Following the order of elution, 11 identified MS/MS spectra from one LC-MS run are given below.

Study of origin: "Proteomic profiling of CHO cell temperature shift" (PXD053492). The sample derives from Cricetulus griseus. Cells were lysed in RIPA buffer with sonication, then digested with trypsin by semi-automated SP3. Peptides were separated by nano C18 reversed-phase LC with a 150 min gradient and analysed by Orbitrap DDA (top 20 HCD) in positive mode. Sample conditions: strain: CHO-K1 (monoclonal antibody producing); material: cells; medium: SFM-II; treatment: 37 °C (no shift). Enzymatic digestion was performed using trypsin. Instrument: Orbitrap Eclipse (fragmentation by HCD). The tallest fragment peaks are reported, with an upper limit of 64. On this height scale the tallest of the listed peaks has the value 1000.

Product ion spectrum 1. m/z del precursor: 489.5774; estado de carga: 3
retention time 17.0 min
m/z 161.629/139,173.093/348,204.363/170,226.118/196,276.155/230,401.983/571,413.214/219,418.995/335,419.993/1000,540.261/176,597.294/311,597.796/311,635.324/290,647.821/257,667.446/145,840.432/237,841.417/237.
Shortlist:
* TATPQQAQEVHEK, high
Peak assignments:
m/z 161.629/139 (?),173.093/348 (b2),204.363/170 (?),226.118/196 (?),276.155/230 (y2),401.983/571 (?),413.214/219 (y3),418.995/335 (?),419.993/1000 (?),540.261/176 (y9-NH3++),597.294/311 (y10++),597.796/311 (y10++ isotope),635.324/290 (?),647.821/257 (y11++),667.446/145 (?),840.432/237 (y7),841.417/237 (?).

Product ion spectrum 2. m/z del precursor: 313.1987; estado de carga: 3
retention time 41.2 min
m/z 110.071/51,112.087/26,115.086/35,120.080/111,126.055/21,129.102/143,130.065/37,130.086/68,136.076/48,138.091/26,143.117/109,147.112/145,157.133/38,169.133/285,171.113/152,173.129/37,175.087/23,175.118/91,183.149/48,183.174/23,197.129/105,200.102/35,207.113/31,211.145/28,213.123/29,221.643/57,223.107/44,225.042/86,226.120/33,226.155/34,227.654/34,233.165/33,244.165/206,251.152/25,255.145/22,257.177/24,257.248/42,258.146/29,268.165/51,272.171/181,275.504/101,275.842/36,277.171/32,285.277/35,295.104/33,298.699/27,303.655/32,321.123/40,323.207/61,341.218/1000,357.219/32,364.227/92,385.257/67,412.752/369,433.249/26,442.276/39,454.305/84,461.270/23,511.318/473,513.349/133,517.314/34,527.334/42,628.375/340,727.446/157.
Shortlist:
* IPVDKLPR, very high
Peak assignments:
m/z 110.071/51 (?),112.087/26 (Imm-R-NH3),115.086/35 (?),120.080/111 (?),126.055/21 (?),129.102/143 (?),130.065/37 (?),130.086/68 (?),136.076/48 (?),138.091/26 (?),143.117/109 (?),147.112/145 (?),157.133/38 (?),169.133/285 (?),171.113/152 (?),173.129/37 (?),175.087/23 (?),175.118/91 (y1),183.149/48 (a2),183.174/23 (?),197.129/105 (?),200.102/35 (?),207.113/31 (?),211.145/28 (b2),213.123/29 (?),221.643/57 (?),223.107/44 (?),225.042/86 (?),226.120/33 (?),226.155/34 (?),227.654/34 (?),233.165/33 (?),244.165/206 (?),251.152/25 (?),255.145/22 (y2-NH3),257.177/24 (y4++),257.248/42 (?),258.146/29 (?),268.165/51 (b5-H2O++),272.171/181 (y2),275.504/101 (y7+++),275.842/36 (?),277.171/32 (b5++),285.277/35 (?),295.104/33 (?),298.699/27 (?),303.655/32 (?),321.123/40 (?),323.207/61 (?),341.218/1000 (?),357.219/32 (?),364.227/92 (y6++),385.257/67 (y3),412.752/369 (y7++),433.249/26 (?),442.276/39 (?),454.305/84 (?),461.270/23 (?),511.318/473 (?),513.349/133 (y4),517.314/34 (?),527.334/42 (?),628.375/340 (y5),727.446/157 (y6).

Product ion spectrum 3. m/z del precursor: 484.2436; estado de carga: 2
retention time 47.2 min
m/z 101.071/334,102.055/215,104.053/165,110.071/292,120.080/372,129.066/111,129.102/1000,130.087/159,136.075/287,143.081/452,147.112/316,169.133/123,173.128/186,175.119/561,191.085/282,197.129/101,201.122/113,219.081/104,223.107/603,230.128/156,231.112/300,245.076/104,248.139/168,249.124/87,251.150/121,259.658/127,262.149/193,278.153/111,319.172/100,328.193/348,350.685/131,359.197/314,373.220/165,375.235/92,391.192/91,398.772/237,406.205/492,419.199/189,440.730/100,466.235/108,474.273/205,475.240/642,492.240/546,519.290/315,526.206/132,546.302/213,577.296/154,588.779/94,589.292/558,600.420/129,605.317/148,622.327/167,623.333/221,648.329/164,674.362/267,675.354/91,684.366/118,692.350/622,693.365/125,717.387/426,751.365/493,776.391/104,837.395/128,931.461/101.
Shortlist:
* QFSITESR, very high
Peak assignments:
m/z 101.071/334 (a1),102.055/215 (Imm-E),104.053/165 (?),110.071/292 (?),120.080/372 (Imm-F),129.066/111 (?),129.102/1000 (?),130.087/159 (?),136.075/287 (?),143.081/452 (?),147.112/316 (?),169.133/123 (?),173.128/186 (?),175.119/561 (y1),191.085/282 (?),197.129/101 (?),201.122/113 (?),219.081/104 (?),223.107/603 (?),230.128/156 (?),231.112/300 (?),245.076/104 (?),248.139/168 (a2),249.124/87 (?),251.150/121 (?),259.658/127 (?),262.149/193 (y2),278.153/111 (?),319.172/100 (?),328.193/348 (?),350.685/131 (?),359.197/314 (?),373.220/165 (?),375.235/92 (?),391.192/91 (y3),398.772/237 (?),406.205/492 (?),419.199/189 (?),440.730/100 (?),466.235/108 (?),474.273/205 (?),475.240/642 (parent-H2O++),492.240/546 (y4),519.290/315 (?),526.206/132 (?),546.302/213 (?),577.296/154 (b5),588.779/94 (?),589.292/558 (?),600.420/129 (?),605.317/148 (y5),622.327/167 (?),623.333/221 (?),648.329/164 (?),674.362/267 (?),675.354/91 (?),684.366/118 (?),692.350/622 (y6),693.365/125 (?),717.387/426 (?),751.365/493 (?),776.391/104 (?),837.395/128 (?),931.461/101 (?).

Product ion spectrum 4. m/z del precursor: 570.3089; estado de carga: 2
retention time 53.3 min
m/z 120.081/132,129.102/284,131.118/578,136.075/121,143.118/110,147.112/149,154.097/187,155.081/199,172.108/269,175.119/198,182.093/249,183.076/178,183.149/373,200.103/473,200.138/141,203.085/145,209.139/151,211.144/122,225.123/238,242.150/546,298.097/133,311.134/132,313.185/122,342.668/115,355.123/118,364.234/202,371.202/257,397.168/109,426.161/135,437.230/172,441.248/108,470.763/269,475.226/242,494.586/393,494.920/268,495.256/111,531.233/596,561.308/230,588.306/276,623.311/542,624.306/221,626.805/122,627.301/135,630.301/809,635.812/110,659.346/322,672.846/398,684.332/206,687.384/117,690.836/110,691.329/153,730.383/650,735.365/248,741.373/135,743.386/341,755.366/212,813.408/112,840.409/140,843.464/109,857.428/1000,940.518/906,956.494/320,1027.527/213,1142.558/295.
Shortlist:
* QAPIAALGQDR, very high
Peak assignments:
m/z 120.081/132 (?),129.102/284 (?),131.118/578 (?),136.075/121 (?),143.118/110 (?),147.112/149 (?),154.097/187 (?),155.081/199 (?),172.108/269 (a2),175.119/198 (y1),182.093/249 (b2-H2O),183.076/178 (b2-NH3),183.149/373 (?),200.103/473 (b2),200.138/141 (?),203.085/145 (?),209.139/151 (?),211.144/122 (?),225.123/238 (?),242.150/546 (?),298.097/133 (?),311.134/132 (?),313.185/122 (?),342.668/115 (?),355.123/118 (?),364.234/202 (?),371.202/257 (?),397.168/109 (?),426.161/135 (?),437.230/172 (?),441.248/108 (?),470.763/269 (y9++),475.226/242 (y4),494.586/393 (?),494.920/268 (?),495.256/111 (?),531.233/596 (?),561.308/230 (parent-H2O++),588.306/276 (y5),623.311/542 (?),624.306/221 (?),626.805/122 (?),627.301/135 (?),630.301/809 (?),635.812/110 (?),659.346/322 (y6),672.846/398 (?),684.332/206 (?),687.384/117 (?),690.836/110 (?),691.329/153 (?),730.383/650 (y7),735.365/248 (?),741.373/135 (?),743.386/341 (?),755.366/212 (?),813.408/112 (?),840.409/140 (?),843.464/109 (y8),857.428/1000 (?),940.518/906 (y9),956.494/320 (?),1027.527/213 (?),1142.558/295 (?).
Another precursor seems to contribute: LQAQQDAVNIVC(cam)HSK, charge 3, m/z 570.96; its peaks: y1 147.11, b2 242.15, b3 313.19, y3 371.20, b4 441.25, y4 531.23, y5 630.30, b6 684.33, y6 743.39, b7 755.37, y7 857.43, y8 956.49, y9 1027.53, y10 1142.56

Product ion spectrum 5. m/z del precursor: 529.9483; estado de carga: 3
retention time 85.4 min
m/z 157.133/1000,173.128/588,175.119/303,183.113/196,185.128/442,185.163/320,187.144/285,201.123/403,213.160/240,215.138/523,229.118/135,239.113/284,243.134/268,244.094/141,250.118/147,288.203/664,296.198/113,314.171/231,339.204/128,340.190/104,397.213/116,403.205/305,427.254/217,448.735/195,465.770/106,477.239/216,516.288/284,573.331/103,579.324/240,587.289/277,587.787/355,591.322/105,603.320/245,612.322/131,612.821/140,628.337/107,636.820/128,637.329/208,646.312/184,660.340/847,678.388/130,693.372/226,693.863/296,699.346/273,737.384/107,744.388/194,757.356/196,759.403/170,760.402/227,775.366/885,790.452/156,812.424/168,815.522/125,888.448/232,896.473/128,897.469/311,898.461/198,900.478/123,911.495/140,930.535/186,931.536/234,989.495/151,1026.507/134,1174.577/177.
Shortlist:
* AIELATTLDGSLNNR, very high
Peak assignments:
m/z 157.133/1000 (a2),173.128/588 (?),175.119/303 (y1),183.113/196 (?),185.128/442 (b2),185.163/320 (?),187.144/285 (?),201.123/403 (?),213.160/240 (?),215.138/523 (?),229.118/135 (?),239.113/284 (?),243.134/268 (?),244.094/141 (?),250.118/147 (?),288.203/664 (?),296.198/113 (?),314.171/231 (b3),339.204/128 (?),340.190/104 (?),397.213/116 (?),403.205/305 (y3),427.254/217 (b4),448.735/195 (?),465.770/106 (?),477.239/216 (?),516.288/284 (y4),573.331/103 (?),579.324/240 (?),587.289/277 (?),587.787/355 (?),591.322/105 (?),603.320/245 (y5),612.322/131 (?),612.821/140 (?),628.337/107 (?),636.820/128 (?),637.329/208 (?),646.312/184 (?),660.340/847 (y6),678.388/130 (?),693.372/226 (?),693.863/296 (?),699.346/273 (?),737.384/107 (?),744.388/194 (?),757.356/196 (y7-H2O),759.403/170 (?),760.402/227 (?),775.366/885 (y7),790.452/156 (?),812.424/168 (?),815.522/125 (?),888.448/232 (y8),896.473/128 (?),897.469/311 (?),898.461/198 (?),900.478/123 (?),911.495/140 (?),930.535/186 (?),931.536/234 (?),989.495/151 (y9),1026.507/134 (?),1174.577/177 (?).

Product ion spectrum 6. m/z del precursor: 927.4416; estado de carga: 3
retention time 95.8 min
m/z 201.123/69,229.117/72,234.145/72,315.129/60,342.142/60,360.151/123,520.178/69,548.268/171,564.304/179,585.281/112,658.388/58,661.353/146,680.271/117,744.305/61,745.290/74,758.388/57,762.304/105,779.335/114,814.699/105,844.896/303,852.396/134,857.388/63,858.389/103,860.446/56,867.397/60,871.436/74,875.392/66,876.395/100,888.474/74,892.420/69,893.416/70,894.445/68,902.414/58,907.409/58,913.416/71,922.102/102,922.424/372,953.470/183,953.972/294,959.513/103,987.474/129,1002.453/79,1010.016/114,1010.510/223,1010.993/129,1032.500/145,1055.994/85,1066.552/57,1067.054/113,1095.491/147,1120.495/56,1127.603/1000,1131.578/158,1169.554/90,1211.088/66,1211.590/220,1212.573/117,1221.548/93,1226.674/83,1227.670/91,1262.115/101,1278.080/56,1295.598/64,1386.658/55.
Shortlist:
* GSNTC(cam)ELIFEDC(cam)KVPAANILGQESK, very high
Peak assignments:
m/z 201.123/69 (?),229.117/72 (?),234.145/72 (y2),315.129/60 (int GQE),342.142/60 (b4-H2O),360.151/123 (b4),520.178/69 (b5),548.268/171 (y5),564.304/179 (y11++),585.281/112 (?),658.388/58 (?),661.353/146 (y6),680.271/117 (?),744.305/61 (b7-H2O),745.290/74 (b7-NH3),758.388/57 (?),762.304/105 (b7),779.335/114 (?),814.699/105 (?),844.896/303 (?),852.396/134 (?),857.388/63 (b8-H2O),858.389/103 (?),860.446/56 (?),867.397/60 (?),871.436/74 (y8-NH3),875.392/66 (b8),876.395/100 (?),888.474/74 (y8),892.420/69 (?),893.416/70 (?),894.445/68 (?),902.414/58 (b16-H2O++),907.409/58 (?),913.416/71 (?),922.102/102 (?),922.424/372 (?),953.470/183 (y17++),953.972/294 (y17++ isotope),959.513/103 (y9),987.474/129 (?),1002.453/79 (?),1010.016/114 (y18++),1010.510/223 (y18++ isotope),1010.993/129 (?),1032.500/145 (?),1055.994/85 (?),1066.552/57 (y19++),1067.054/113 (y19++ isotope),1095.491/147 (?),1120.495/56 (?),1127.603/1000 (y11),1131.578/158 (?),1169.554/90 (?),1211.088/66 (y21++),1211.590/220 (?),1212.573/117 (?),1221.548/93 (?),1226.674/83 (y12),1227.670/91 (y12 isotope),1262.115/101 (?),1278.080/56 (?),1295.598/64 (?),1386.658/55 (?).

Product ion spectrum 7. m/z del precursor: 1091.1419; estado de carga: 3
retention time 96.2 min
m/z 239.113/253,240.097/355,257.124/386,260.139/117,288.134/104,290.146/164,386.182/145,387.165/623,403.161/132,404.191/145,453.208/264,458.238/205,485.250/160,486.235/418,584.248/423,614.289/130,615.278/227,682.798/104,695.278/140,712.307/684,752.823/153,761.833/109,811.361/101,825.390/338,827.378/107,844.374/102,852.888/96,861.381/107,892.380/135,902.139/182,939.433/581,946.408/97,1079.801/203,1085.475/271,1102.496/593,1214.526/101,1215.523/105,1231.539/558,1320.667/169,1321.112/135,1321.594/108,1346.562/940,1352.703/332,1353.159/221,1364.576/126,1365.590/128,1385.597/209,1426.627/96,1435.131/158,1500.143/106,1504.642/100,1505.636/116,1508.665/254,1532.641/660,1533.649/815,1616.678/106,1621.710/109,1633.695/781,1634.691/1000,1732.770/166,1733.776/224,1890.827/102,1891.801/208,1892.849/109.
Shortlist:
* QQFVEYDKNNDGTVTWDEYNIQMYDR, very high
Peak assignments:
m/z 239.113/253 (b2-H2O),240.097/355 (b2-NH3),257.124/386 (b2),260.139/117 (int TW-CO),288.134/104 (int TW),290.146/164 (y2),386.182/145 (b3-H2O),387.165/623 (b3-NH3),403.161/132 (int TWD),404.191/145 (b3),453.208/264 (y3),458.238/205 (?),485.250/160 (b4-H2O),486.235/418 (b4-NH3),584.248/423 (y4),614.289/130 (b5-H2O),615.278/227 (b5-NH3),682.798/104 (?),695.278/140 (y5-NH3),712.307/684 (y5),752.823/153 (?),761.833/109 (?),811.361/101 (b14-NH3++),825.390/338 (y6),827.378/107 (?),844.374/102 (?),852.888/96 (?),861.381/107 (?),892.380/135 (b7-H2O),902.139/182 (?),939.433/581 (y7),946.408/97 (?),1079.801/203 (?),1085.475/271 (b18++),1102.496/593 (y8),1214.526/101 (?),1215.523/105 (?),1231.539/558 (y9),1320.667/169 (?),1321.112/135 (?),1321.594/108 (?),1346.562/940 (y10),1352.703/332 (?),1353.159/221 (?),1364.576/126 (b11-NH3),1365.590/128 (b11-NH3 isotope),1385.597/209 (?),1426.627/96 (?),1435.131/158 (?),1500.143/106 (?),1504.642/100 (?),1505.636/116 (?),1508.665/254 (?),1532.641/660 (y11),1533.649/815 (y11 isotope),1616.678/106 (y12-NH3),1621.710/109 (b14-NH3),1633.695/781 (y12),1634.691/1000 (y12 isotope),1732.770/166 (y13),1733.776/224 (y13 isotope),1890.827/102 (y15),1891.801/208 (?),1892.849/109 (?).

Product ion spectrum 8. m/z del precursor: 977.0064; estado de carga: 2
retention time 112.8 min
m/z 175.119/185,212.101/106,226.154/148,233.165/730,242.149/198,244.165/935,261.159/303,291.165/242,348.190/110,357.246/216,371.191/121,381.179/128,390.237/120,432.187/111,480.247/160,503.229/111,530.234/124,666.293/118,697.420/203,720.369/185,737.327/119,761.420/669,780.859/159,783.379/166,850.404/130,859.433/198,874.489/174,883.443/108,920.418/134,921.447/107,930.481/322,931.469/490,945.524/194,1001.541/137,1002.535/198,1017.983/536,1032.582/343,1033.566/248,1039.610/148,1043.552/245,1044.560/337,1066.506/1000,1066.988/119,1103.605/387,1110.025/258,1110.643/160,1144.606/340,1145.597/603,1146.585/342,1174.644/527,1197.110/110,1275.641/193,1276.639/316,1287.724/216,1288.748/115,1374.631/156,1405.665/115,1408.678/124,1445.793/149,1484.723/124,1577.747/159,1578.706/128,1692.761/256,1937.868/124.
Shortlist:
* YAIC(cam)SALAASALPALVM(ox)SK, very high
Peak assignments:
m/z 175.119/185 (?),212.101/106 (?),226.154/148 (?),233.165/730 (?),242.149/198 (?),244.165/935 (?),261.159/303 (?),291.165/242 (?),348.190/110 (b3),357.246/216 (?),371.191/121 (?),381.179/128 (y3),390.237/120 (?),432.187/111 (int AIC(cam)S),480.247/160 (y4),503.229/111 (?),530.234/124 (?),666.293/118 (b6),697.420/203 (y7-CH4SO),720.369/185 (?),737.327/119 (?),761.420/669 (y7),780.859/159 (?),783.379/166 (?),850.404/130 (b8),859.433/198 (?),874.489/174 (y8),883.443/108 (?),920.418/134 (?),921.447/107 (b9),930.481/322 (?),931.469/490 (?),945.524/194 (?),1001.541/137 (?),1002.535/198 (?),1017.983/536 (?),1032.582/343 (y10),1033.566/248 (?),1039.610/148 (y11-CH4SO),1043.552/245 (?),1044.560/337 (?),1066.506/1000 (?),1066.988/119 (?),1103.605/387 (y11),1110.025/258 (?),1110.643/160 (y12-CH4SO),1144.606/340 (?),1145.597/603 (?),1146.585/342 (?),1174.644/527 (y12),1197.110/110 (?),1275.641/193 (?),1276.639/316 (?),1287.724/216 (y13),1288.748/115 (?),1374.631/156 (?),1405.665/115 (?),1408.678/124 (?),1445.793/149 (y15),1484.723/124 (?),1577.747/159 (?),1578.706/128 (?),1692.761/256 (?),1937.868/124 (?).
Another precursor seems to contribute: FLDGDEMTLADC(cam)NLLPK, charge 2, m/z 976.45; its peaks: y2 244.17, b2 261.16, y3 357.25, y7 859.43, y9 1043.55, y11 1275.64

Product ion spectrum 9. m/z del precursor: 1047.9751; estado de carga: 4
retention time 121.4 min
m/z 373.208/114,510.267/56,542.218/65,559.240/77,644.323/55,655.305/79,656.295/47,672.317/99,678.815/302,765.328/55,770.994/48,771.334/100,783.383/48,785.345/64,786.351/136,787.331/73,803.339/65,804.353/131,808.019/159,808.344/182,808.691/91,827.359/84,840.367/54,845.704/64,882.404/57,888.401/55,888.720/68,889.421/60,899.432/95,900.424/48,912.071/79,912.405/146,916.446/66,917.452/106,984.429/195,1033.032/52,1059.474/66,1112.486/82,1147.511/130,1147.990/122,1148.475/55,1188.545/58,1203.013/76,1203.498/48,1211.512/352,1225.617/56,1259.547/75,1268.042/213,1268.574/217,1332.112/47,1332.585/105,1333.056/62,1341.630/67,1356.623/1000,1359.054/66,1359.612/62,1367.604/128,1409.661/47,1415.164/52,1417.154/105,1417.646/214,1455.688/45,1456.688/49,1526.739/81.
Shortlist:
* C(cam)SDYDSDGSHDLIGTFHTTLAQLQAVPAEFEC(cam)IHPEK, high
Peak assignments:
m/z 373.208/114 (y3),510.267/56 (y4),542.218/65 (?),559.240/77 (?),644.323/55 (?),655.305/79 (?),656.295/47 (?),672.317/99 (?),678.815/302 (y11++),765.328/55 (b21+++),770.994/48 (?),771.334/100 (?),783.383/48 (y6),785.345/64 (?),786.351/136 (?),787.331/73 (?),803.339/65 (?),804.353/131 (?),808.019/159 (b22+++),808.344/182 (?),808.691/91 (?),827.359/84 (?),840.367/54 (?),845.704/64 (b23+++),882.404/57 (?),888.401/55 (b24+++),888.720/68 (?),889.421/60 (?),899.432/95 (?),900.424/48 (?),912.071/79 (b25+++),912.405/146 (b25+++ isotope),916.446/66 (?),917.452/106 (?),984.429/195 (?),1033.032/52 (?),1059.474/66 (y8),1112.486/82 (?),1147.511/130 (?),1147.990/122 (?),1148.475/55 (?),1188.545/58 (y9),1203.013/76 (b22-NH3++),1203.498/48 (?),1211.512/352 (b22++),1225.617/56 (?),1259.547/75 (b23-NH3++),1268.042/213 (b23++),1268.574/217 (?),1332.112/47 (?),1332.585/105 (?),1333.056/62 (?),1341.630/67 (?),1356.623/1000 (y11),1359.054/66 (?),1359.612/62 (?),1367.604/128 (b25++),1409.661/47 (?),1415.164/52 (?),1417.154/105 (b26++),1417.646/214 (b26++ isotope),1455.688/45 (y12),1456.688/49 (y12 isotope),1526.739/81 (y13).

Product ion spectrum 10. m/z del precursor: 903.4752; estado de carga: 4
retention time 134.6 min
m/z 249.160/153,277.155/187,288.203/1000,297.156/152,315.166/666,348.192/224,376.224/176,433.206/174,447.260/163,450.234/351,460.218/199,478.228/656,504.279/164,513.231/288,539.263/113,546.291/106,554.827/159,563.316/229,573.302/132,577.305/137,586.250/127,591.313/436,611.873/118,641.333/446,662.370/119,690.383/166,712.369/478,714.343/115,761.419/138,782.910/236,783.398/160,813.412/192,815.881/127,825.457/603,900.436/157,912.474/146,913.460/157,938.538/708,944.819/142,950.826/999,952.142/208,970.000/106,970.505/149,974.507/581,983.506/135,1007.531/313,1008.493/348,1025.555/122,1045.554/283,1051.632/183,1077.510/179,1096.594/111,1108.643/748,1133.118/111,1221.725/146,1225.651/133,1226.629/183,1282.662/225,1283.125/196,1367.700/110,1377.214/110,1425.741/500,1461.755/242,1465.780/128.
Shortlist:
* SGVAYIVAPSGSAADKVVIEAC(cam)DELGIILAHTDLR, very high
Peak assignments:
m/z 249.160/153 (int YI-CO),277.155/187 (int YI),288.203/1000 (y2),297.156/152 (b4-H2O),315.166/666 (b4),348.192/224 (int AYI),376.224/176 (int YIV),433.206/174 (?),447.260/163 (int VAYI),450.234/351 (a5),460.218/199 (b5-H2O),478.228/656 (b5),504.279/164 (y4),513.231/288 (?),539.263/113 (?),546.291/106 (?),554.827/159 (y10++),563.316/229 (a6),573.302/132 (b6-H2O),577.305/137 (?),586.250/127 (?),591.313/436 (b6),611.873/118 (?),641.333/446 (y5),662.370/119 (?),690.383/166 (b7),712.369/478 (y6),714.343/115 (?),761.419/138 (b8),782.910/236 (?),783.398/160 (?),813.412/192 (y14++),815.881/127 (?),825.457/603 (y7),900.436/157 (?),912.474/146 (?),913.460/157 (y16++),938.538/708 (y8),944.819/142 (?),950.826/999 (y27+++),952.142/208 (?),970.000/106 (y17++),970.505/149 (y17++ isotope),974.507/581 (y28+++),983.506/135 (?),1007.531/313 (y29+++),1008.493/348 (?),1025.555/122 (?),1045.554/283 (?),1051.632/183 (y9),1077.510/179 (?),1096.594/111 (?),1108.643/748 (y10),1133.118/111 (y20++),1221.725/146 (y11),1225.651/133 (?),1226.629/183 (?),1282.662/225 (?),1283.125/196 (?),1367.700/110 (?),1377.214/110 (y26++),1425.741/500 (y27++),1461.755/242 (?),1465.780/128 (y13).

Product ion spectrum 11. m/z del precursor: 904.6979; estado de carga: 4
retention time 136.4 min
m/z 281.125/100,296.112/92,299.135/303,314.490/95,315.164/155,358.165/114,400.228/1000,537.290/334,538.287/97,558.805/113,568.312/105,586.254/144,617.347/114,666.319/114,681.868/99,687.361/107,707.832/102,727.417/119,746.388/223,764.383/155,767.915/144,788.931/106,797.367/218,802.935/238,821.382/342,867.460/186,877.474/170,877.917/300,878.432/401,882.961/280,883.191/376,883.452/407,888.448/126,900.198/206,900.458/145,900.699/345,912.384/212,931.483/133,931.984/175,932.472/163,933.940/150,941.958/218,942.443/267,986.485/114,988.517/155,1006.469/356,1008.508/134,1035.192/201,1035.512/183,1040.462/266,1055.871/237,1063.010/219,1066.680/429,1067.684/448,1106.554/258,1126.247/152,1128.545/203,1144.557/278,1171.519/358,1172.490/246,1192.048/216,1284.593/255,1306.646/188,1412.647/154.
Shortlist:
* SPGGPGPLTLKEVEELEQLTQQLMQDMEHPQR, very high
Peak assignments:
m/z 281.125/100 (b4-H2O),296.112/92 (?),299.135/303 (b4),314.490/95 (?),315.164/155 (?),358.165/114 (?),400.228/1000 (y3),537.290/334 (y4),538.287/97 (?),558.805/113 (b12-H2O++),568.312/105 (?),586.254/144 (y9++),617.347/114 (b13++),666.319/114 (y5),681.868/99 (b14++),687.361/107 (?),707.832/102 (?),727.417/119 (?),746.388/223 (b15++),764.383/155 (b9),767.915/144 (?),788.931/106 (?),797.367/218 (y6),802.935/238 (b16++),821.382/342 (y13++),867.460/186 (b17++),877.474/170 (b10),877.917/300 (y14++),878.432/401 (?),882.961/280 (?),883.191/376 (?),883.452/407 (?),888.448/126 (?),900.198/206 (parent-H2O++++),900.458/145 (parent-NH3++++),900.699/345 (?),912.384/212 (y7),931.483/133 (b18++),931.984/175 (b18++ isotope),932.472/163 (?),933.940/150 (?),941.958/218 (y15++),942.443/267 (?),986.485/114 (?),988.517/155 (?),1006.469/356 (y16++),1008.508/134 (?),1035.192/201 (?),1035.512/183 (?),1040.462/266 (y8),1055.871/237 (?),1063.010/219 (y17++),1066.680/429 (?),1067.684/448 (?),1106.554/258 (y28+++),1126.247/152 (?),1128.545/203 (?),1144.557/278 (y30+++),1171.519/358 (y9),1172.490/246 (?),1192.048/216 (y19++),1284.593/255 (y10),1306.646/188 (?),1412.647/154 (y11).